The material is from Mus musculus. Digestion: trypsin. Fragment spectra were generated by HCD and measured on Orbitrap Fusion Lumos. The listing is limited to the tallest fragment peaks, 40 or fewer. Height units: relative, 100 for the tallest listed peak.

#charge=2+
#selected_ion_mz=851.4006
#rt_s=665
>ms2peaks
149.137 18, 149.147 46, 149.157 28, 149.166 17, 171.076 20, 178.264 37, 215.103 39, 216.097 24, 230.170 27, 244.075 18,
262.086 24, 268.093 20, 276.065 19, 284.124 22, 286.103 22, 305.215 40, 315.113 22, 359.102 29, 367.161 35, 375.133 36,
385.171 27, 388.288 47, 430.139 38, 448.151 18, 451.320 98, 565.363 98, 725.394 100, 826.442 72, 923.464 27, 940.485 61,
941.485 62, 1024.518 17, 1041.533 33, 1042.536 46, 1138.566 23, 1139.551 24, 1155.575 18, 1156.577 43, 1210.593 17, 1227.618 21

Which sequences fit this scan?
VDC[+57.0215]TANTNTC[+57.0215]NK[+304.2071], very strong, 99%

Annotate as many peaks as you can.
y1 (451.320), y2 (565.363), y3 (725.394), y4 (826.442), y5 (940.485), y6 (1041.533), y7 (1155.575), b2 (215.103), b3 (375.133), y5-NH3 (923.464), int NT (216.097), int C[+57.0215]T-H2O (244.075), int C[+57.0215]T (262.086), int DC[+57.0215] (276.065), int DC[+57.0215]TA (448.151), intact tag (305.215), y5 M+1 (941.485)

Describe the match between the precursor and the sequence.
The expected m/z is 851.3964, making the error +4.9 ppm.

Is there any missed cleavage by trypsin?
It has none.